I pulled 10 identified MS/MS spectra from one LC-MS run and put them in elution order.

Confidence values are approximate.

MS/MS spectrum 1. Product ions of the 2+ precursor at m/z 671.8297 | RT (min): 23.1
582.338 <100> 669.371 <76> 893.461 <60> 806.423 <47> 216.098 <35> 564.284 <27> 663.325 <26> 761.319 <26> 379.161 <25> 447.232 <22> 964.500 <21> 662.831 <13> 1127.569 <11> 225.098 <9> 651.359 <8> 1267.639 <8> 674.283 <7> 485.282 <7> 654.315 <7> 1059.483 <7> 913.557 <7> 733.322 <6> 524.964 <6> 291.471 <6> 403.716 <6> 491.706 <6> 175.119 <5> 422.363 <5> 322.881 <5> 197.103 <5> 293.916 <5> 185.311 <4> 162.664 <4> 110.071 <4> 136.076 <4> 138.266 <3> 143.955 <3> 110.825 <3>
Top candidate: TNYASHSPPVNR
Confidence: 0.99
Modified residues: none
Source protein: AMSH-like protease (STAMBPL1, Q96FJ0)
Order not fixed by the main ion series: T1-N2, P9-N11
Peak identities: [(110.071, "imm H"), (136.076, "imm Y"), (175.119, "y1"), (197.103, "internal SH-CO"), (216.098, "b2"), (225.098, "internal SH"), (379.161, "b3"), (403.716, "y7²⁺"), (447.232, "y8²⁺"), (485.282, "y4"), (564.284, "y10²⁺"), (582.338, "y5"), (651.359, "y6-H2O"), (662.831, "precursor-H2O²⁺"), (663.325, "precursor-NH3²⁺"), (669.371, "y6"), (674.283, "b6"), (733.322, "a7"), (761.319, "b7"), (806.423, "y7"), (893.461, "y8"), (964.500, "y9"), (1127.569, "y10")]

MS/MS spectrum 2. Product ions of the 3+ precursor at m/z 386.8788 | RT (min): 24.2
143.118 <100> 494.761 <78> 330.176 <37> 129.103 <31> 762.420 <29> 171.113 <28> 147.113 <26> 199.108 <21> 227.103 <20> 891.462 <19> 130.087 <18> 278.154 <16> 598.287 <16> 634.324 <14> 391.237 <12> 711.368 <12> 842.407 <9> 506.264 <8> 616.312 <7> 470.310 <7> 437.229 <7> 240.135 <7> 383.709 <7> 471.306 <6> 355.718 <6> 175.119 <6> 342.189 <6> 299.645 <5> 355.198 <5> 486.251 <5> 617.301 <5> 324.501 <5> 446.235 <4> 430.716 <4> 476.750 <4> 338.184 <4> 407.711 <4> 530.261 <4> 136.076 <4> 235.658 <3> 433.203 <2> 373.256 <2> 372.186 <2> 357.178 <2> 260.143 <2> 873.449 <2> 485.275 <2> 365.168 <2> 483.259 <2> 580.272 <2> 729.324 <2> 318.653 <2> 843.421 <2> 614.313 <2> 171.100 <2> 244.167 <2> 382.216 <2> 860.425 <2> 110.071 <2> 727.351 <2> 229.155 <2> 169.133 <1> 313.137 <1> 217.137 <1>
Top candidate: AVPEKQDIMK
Confidence: 0.99
Modified residues: none
Source protein: AMSH-like protease (STAMBPL1, Q96FJ0)
Order not fixed by the main ion series: A1-V2
Peak identities: [(129.103, "y1-H2O"), (130.087, "y1-NH3"), (143.118, "a2"), (147.113, "y1"), (171.113, "b2"), (199.108, "internal PE-CO"), (227.103, "internal PE"), (260.143, "y2-H2O"), (278.154, "y2"), (330.176, "y8³⁺"), (355.198, "internal PEK"), (357.178, "internal QDI"), (372.186, "internal KQD"), (391.237, "y3"), (437.229, "y7-H2O²⁺"), (446.235, "y7²⁺"), (483.259, "internal PEKQ"), (485.275, "internal KQDI"), (486.251, "y8-NH3²⁺"), (494.761, "y8²⁺"), (506.264, "y4"), (598.287, "internal PEKQD"), (616.312, "y5-H2O"), (617.301, "y5-NH3"), (634.324, "y5"), (711.368, "internal PEKQDI"), (762.420, "y6"), (873.449, "y7-H2O"), (891.462, "y7")]

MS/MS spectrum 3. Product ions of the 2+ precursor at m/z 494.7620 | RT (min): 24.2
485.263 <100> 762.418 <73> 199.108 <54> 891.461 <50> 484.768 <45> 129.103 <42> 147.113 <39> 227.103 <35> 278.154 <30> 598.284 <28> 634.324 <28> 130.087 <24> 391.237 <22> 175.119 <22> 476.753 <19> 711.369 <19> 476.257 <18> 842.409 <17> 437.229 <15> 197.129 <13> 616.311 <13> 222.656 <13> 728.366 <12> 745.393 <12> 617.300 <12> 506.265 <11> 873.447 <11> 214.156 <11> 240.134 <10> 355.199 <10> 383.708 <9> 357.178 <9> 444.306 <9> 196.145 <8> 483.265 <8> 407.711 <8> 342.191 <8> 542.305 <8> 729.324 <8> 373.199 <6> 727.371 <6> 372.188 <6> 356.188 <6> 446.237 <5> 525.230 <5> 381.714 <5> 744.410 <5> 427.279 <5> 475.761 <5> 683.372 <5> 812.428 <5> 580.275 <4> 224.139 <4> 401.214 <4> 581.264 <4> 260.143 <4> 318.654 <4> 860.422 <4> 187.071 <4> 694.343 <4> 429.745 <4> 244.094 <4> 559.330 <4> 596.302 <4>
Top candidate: PEKQDIMK
Confidence: 0.99
Modified residues: none
Source protein: AMSH-like protease (STAMBPL1, Q96FJ0)
Order not fixed by the main ion series: none
Peak identities: [(129.103, "y1-H2O"), (130.087, "y1-NH3"), (147.113, "y1"), (199.108, "a2"), (227.103, "b2"), (244.094, "internal QD"), (260.143, "y2-H2O"), (278.154, "y2"), (355.199, "b3"), (356.188, "b6²⁺"), (357.178, "internal QDI"), (372.188, "internal KQD"), (373.199, "y6-NH3²⁺"), (381.714, "y6²⁺"), (391.237, "y3"), (437.229, "y7-H2O²⁺"), (446.237, "y7²⁺"), (506.265, "y4"), (580.275, "b5-H2O"), (598.284, "b5"), (616.311, "y5-H2O"), (617.300, "y5-NH3"), (634.324, "y5"), (683.372, "a6"), (694.343, "b6-NH3"), (711.369, "b6"), (744.410, "y6-H2O"), (745.393, "y6-NH3"), (762.418, "y6"), (842.409, "b7"), (873.447, "y7-H2O"), (891.461, "y7")]

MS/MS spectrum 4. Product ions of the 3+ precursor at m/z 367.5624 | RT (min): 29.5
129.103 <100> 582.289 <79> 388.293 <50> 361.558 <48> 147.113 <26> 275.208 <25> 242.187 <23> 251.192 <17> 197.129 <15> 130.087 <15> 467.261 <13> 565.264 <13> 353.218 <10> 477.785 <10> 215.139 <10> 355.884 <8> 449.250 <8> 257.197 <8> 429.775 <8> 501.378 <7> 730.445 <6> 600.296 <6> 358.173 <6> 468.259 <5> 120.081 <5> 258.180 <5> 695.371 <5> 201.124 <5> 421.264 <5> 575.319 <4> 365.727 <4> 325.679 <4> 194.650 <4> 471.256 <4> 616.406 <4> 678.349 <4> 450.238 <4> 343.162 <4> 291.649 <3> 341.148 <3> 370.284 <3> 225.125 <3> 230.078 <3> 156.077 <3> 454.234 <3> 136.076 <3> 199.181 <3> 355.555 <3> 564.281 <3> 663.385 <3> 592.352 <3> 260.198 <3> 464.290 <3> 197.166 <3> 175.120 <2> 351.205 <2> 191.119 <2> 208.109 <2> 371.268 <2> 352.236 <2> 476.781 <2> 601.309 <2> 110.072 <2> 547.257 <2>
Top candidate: ELKNDLLKK
Confidence: 0.99
Modified residues: none
Source protein: AMSH-like protease (STAMBPL1, Q96FJ0)
Order not fixed by the main ion series: E1-L2
Peak identities: [(129.103, "y1-H2O"), (130.087, "y1-NH3"), (147.113, "y1"), (194.650, "y3²⁺"), (215.139, "a2"), (225.125, "b2-H2O"), (230.078, "internal ND"), (242.187, "internal LK"), (251.192, "y4²⁺"), (257.197, "y2-H2O"), (258.180, "y2-NH3"), (275.208, "y2"), (291.649, "b5-H2O²⁺"), (343.162, "internal NDL"), (353.218, "b3-H2O"), (358.173, "internal KND"), (361.558, "precursor-H2O³⁺"), (365.727, "y6²⁺"), (370.284, "y3-H2O"), (371.268, "y3-NH3"), (388.293, "y3"), (421.264, "y7-NH3²⁺"), (429.775, "y7²⁺"), (467.261, "b4-H2O"), (471.256, "internal LKND"), (477.785, "b8²⁺"), (501.378, "y4"), (582.289, "b5-H2O"), (600.296, "b5"), (616.406, "y5"), (695.371, "b6-H2O"), (730.445, "y6")]

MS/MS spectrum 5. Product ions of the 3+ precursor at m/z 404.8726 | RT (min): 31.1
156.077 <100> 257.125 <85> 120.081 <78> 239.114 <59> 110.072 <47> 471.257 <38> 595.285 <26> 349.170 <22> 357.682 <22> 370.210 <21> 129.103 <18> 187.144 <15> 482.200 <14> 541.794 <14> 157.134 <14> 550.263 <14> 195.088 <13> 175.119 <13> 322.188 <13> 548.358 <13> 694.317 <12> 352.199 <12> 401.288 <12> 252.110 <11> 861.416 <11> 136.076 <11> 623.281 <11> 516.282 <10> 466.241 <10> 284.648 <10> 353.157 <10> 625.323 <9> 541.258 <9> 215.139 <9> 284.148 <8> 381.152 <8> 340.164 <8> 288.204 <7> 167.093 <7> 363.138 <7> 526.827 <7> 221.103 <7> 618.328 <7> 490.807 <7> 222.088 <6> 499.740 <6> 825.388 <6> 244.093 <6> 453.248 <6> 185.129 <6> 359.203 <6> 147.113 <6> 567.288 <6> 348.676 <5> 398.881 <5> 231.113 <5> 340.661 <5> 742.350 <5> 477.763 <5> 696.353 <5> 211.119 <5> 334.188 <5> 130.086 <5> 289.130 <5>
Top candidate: LTHNEFTITH
Confidence: 0.99
Modified residues: none
Source protein: AMSH-like protease (STAMBPL1, Q96FJ0)
Order not fixed by the main ion series: none
Peak identities: [(110.072, "imm H"), (120.081, "imm F"), (156.077, "y1"), (187.144, "a2"), (215.139, "b2"), (239.114, "y2-H2O"), (244.093, "internal NE"), (252.110, "internal HN"), (257.125, "y2"), (334.188, "b3-H2O"), (352.199, "b3"), (353.157, "internal THN"), (370.210, "y3"), (381.152, "internal HNE"), (453.248, "y4-H2O"), (466.241, "b4"), (471.257, "y4"), (482.200, "internal THNE"), (499.740, "y8²⁺"), (541.258, "y9-H2O²⁺"), (550.263, "y9²⁺"), (567.288, "a5"), (595.285, "b5"), (618.328, "y5"), (742.350, "b6"), (825.388, "b7-H2O"), (861.416, "y7")]

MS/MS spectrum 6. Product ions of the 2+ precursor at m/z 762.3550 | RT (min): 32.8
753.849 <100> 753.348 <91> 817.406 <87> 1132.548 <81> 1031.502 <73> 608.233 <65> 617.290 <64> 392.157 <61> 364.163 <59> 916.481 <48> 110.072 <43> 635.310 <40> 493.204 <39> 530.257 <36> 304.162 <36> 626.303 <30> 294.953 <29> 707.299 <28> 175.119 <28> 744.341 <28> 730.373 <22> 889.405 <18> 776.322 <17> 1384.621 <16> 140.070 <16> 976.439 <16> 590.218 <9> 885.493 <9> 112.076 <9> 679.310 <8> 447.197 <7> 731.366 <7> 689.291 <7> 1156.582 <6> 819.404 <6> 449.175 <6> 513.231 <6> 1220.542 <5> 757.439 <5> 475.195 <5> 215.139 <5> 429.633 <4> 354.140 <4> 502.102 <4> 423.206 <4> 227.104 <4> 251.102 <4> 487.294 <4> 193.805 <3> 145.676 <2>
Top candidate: [Acetyl]-PDHTDVSLSPEER
Confidence: 0.99
Modified residues: acetylation on the N-terminus
Source protein: AMSH-like protease (STAMBPL1, Q96FJ0)
Order not fixed by the main ion series: P10-E11
Peak identities: [(110.072, "imm H"), (112.076, "a1"), (140.070, "b1"), (175.119, "y1"), (227.104, "a2"), (304.162, "y2"), (354.140, "internal DHT"), (364.163, "a3"), (392.157, "b3"), (475.195, "b4-H2O"), (493.204, "b4"), (513.231, "y4-NH3"), (530.257, "y4"), (590.218, "b5-H2O"), (608.233, "b5"), (617.290, "y5"), (626.303, "y11-H2O²⁺"), (635.310, "y11²⁺"), (689.291, "b6-H2O"), (707.299, "b6"), (730.373, "y6"), (753.348, "precursor-H2O²⁺"), (753.849, "precursor-H2O²⁺ M+1"), (776.322, "b7-H2O"), (817.406, "y7"), (889.405, "b8-H2O"), (916.481, "y8"), (976.439, "b9-H2O"), (1031.502, "y9"), (1132.548, "y10"), (1220.542, "b11")]

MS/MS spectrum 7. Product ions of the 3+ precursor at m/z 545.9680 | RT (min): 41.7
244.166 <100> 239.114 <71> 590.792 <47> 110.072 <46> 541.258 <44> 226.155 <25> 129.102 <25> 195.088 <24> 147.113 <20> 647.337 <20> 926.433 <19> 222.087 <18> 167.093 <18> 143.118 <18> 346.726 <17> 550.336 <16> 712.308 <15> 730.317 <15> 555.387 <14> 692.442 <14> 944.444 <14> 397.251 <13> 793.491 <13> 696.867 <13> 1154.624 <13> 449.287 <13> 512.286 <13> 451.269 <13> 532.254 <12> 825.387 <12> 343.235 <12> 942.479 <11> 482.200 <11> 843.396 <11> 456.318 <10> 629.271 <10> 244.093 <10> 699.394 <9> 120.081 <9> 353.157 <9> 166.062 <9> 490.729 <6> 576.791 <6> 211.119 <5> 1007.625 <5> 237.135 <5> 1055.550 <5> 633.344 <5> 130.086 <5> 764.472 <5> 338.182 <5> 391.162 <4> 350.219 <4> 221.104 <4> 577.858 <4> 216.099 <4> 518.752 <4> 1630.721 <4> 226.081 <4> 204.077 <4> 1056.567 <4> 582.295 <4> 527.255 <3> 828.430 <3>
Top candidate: THNEFTITHVIVPK
Confidence: 0.99
Modified residues: none
Source protein: AMSH-like protease (STAMBPL1, Q96FJ0)
Order not fixed by the main ion series: none
Peak identities: [(110.072, "imm H"), (120.081, "imm F"), (129.102, "y1-H2O"), (130.086, "y1-NH3"), (147.113, "y1"), (211.119, "a2"), (216.099, "internal NE-CO"), (221.104, "b2-H2O"), (226.081, "internal NE-H2O"), (226.155, "y2-H2O"), (237.135, "internal HV"), (239.114, "b2"), (244.093, "internal NE"), (244.166, "y2"), (338.182, "internal THV"), (343.235, "y3"), (346.726, "y6²⁺"), (350.219, "internal HVI"), (353.157, "b3"), (391.162, "internal NEF"), (397.251, "y7²⁺"), (449.287, "internal HVIV"), (451.269, "internal ITHV"), (456.318, "y4"), (482.200, "b4"), (512.286, "y13³⁺"), (532.254, "b9-H2O²⁺"), (541.258, "b9²⁺"), (555.387, "y5"), (590.792, "b10²⁺"), (629.271, "b5"), (647.337, "b11²⁺"), (692.442, "y6"), (696.867, "b12²⁺"), (699.394, "y12²⁺"), (712.308, "b6-H2O"), (730.317, "b6"), (793.491, "y7"), (825.387, "b7-H2O"), (843.396, "b7"), (926.433, "b8-H2O"), (944.444, "b8"), (1007.625, "y9")]

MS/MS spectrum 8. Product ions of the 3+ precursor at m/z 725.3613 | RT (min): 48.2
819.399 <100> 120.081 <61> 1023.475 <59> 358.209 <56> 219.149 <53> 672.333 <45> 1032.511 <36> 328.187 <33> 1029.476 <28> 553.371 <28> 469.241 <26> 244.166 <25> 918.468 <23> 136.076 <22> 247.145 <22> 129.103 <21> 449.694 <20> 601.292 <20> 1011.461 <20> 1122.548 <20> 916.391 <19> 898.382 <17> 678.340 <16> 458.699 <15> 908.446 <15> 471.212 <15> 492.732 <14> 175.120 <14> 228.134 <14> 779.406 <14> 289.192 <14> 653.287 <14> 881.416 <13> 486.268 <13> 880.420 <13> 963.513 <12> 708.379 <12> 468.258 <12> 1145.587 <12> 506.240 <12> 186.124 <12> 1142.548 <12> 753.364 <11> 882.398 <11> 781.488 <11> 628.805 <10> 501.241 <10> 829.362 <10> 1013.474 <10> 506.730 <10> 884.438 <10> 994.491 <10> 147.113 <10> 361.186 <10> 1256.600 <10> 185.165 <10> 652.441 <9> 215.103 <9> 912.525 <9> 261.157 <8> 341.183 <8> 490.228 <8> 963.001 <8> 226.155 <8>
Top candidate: FSTHQNNSLLNVFADQPNK
Confidence: 0.99
Modified residues: none
Source protein: AMSH-like protease (STAMBPL1, Q96FJ0)
Order not fixed by the main ion series: F1-N7
Peak identities: [(120.081, "imm F"), (129.103, "y1-H2O"), (147.113, "y1"), (219.149, "internal VF-CO"), (228.134, "internal LN"), (247.145, "internal VF"), (261.157, "y2"), (341.183, "y3-NH3"), (358.209, "y3"), (361.186, "internal NVF"), (449.694, "b8-H2O²⁺"), (458.699, "b8²⁺"), (468.258, "y4-H2O"), (469.241, "y4-NH3"), (486.268, "y4"), (506.240, "b9-H2O²⁺"), (506.730, "b9-NH3²⁺"), (601.292, "y5"), (628.805, "b11²⁺"), (672.333, "y6"), (678.340, "b12²⁺"), (819.399, "y7"), (829.362, "b7"), (898.382, "b8-H2O"), (916.391, "b8"), (918.468, "y8"), (1011.461, "b9-H2O"), (1029.476, "b9"), (1032.511, "y9"), (1142.548, "b10"), (1145.587, "y10"), (1256.600, "b11")]

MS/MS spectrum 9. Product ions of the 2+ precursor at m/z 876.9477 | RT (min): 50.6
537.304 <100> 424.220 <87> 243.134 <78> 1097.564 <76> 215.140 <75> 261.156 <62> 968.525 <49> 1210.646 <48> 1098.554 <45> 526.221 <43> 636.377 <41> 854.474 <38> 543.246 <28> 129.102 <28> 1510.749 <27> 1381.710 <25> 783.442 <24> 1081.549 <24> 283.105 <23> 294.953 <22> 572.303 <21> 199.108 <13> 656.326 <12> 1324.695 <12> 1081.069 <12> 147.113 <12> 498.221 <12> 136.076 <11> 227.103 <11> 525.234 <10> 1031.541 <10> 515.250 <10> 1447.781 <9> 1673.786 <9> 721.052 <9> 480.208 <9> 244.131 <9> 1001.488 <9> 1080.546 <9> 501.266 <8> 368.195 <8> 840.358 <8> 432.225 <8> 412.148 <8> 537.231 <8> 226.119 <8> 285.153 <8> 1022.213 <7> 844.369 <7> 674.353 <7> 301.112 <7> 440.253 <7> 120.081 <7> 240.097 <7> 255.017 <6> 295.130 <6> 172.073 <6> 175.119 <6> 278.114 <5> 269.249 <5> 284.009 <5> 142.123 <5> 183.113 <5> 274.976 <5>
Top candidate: LEEGNLENAFVLYNK
Confidence: 0.99
Modified residues: none
Source protein: AMSH-like protease (STAMBPL1, Q96FJ0)
Order not fixed by the main ion series: L1-E2
Peak identities: [(120.081, "imm F"), (129.102, "y1-H2O"), (136.076, "imm Y"), (147.113, "y1"), (172.073, "internal GN"), (215.140, "a2"), (243.134, "b2"), (244.131, "y2-NH3"), (261.156, "y2"), (278.114, "internal YN"), (283.105, "internal EGN-H2O"), (301.112, "internal EGN"), (424.220, "y3"), (432.225, "internal NAFV"), (515.250, "a5"), (525.234, "b5-H2O"), (526.221, "b5-NH3"), (537.304, "y4"), (543.246, "b5"), (636.377, "y5"), (656.326, "b6"), (783.442, "y6"), (854.474, "y7"), (968.525, "y8"), (1080.546, "y9-NH3"), (1097.564, "y9"), (1210.646, "y10"), (1324.695, "y11"), (1381.710, "y12"), (1510.749, "y13")]

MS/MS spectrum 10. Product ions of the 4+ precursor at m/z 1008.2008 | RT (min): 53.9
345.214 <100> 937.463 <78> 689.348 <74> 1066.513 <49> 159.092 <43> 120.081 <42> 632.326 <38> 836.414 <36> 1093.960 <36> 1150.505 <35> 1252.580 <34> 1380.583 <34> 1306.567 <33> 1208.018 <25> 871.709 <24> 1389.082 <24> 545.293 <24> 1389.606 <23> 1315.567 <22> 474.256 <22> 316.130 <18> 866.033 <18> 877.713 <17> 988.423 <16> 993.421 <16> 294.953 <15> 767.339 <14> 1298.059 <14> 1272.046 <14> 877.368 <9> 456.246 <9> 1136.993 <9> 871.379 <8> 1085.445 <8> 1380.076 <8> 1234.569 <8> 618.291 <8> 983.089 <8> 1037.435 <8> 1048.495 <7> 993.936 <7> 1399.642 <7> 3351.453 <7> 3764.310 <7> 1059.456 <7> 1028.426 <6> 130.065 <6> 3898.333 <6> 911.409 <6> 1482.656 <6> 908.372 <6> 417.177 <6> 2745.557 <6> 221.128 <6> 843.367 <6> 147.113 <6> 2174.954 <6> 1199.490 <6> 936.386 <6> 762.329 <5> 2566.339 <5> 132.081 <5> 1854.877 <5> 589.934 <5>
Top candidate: SPSEGHSYQNSGLDHFQNSNIDQSFWETFGSAEPTK with an M+1 precursor
Confidence: 0.90
Modified residues: none
Source protein: ADP-ribosylation factor GTPase-activating protein 1 (ARFGAP1, Q8N6T3)
Order not fixed by the main ion series: S1-N18, S19-N20, P34-T35
Peak identities: [(120.081, "imm F"), (147.113, "y1"), (159.092, "imm W"), (316.130, "internal WE"), (345.214, "y3"), (417.177, "internal WET"), (456.246, "y4-H2O"), (474.256, "y4"), (545.293, "y5"), (618.291, "y11-NH3²⁺"), (632.326, "y6"), (689.348, "y7"), (767.339, "b21³⁺"), (836.414, "y8"), (877.368, "b24³⁺"), (937.463, "y9"), (988.423, "b26³⁺"), (993.421, "b18²⁺"), (1028.426, "b19-NH3²⁺"), (1048.495, "y10-H2O"), (1066.513, "y10"), (1085.445, "b20-NH3²⁺"), (1093.960, "b20²⁺"), (1150.505, "b21²⁺"), (1199.490, "b22-NH3²⁺"), (1208.018, "b22²⁺"), (1234.569, "y11-H2O"), (1252.580, "y11"), (1272.046, "b23²⁺"), (1306.567, "b24-H2O²⁺"), (1315.567, "b24²⁺"), (1380.076, "b25-H2O²⁺"), (1380.583, "b25-NH3²⁺"), (1389.082, "b25²⁺"), (1399.642, "y12")]

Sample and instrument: Biological source: Homo sapiens. Peptide fragmentation: HCD.